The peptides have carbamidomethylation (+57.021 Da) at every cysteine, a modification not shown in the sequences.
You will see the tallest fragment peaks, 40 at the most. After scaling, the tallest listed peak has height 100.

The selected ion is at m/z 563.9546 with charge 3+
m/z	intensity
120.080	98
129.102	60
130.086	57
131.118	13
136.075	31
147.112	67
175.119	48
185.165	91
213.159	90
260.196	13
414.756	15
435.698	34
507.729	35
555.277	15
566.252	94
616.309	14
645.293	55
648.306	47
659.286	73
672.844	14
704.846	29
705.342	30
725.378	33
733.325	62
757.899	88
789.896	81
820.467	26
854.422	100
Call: ERNDAFHFNWLLK
Assignment confidence: very strong
Formula: C79H112N22O20
Bonds covered: 6 of 12
Stretches of unproven order: E1-F6, F8-N9
Assignments:
120.080: F immonium
129.102: y1-H2O
130.086: y1-NH3
147.112: y1
260.196: y2
435.698: b7²⁺
566.252: b9²⁺
659.286: b10²⁺
733.325: b6
820.467: y6

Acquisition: Sample source (organism): Pseudomonas putida KT2440. Protein cleavage by trypsin. Recorded on LTQ Orbitrap XL.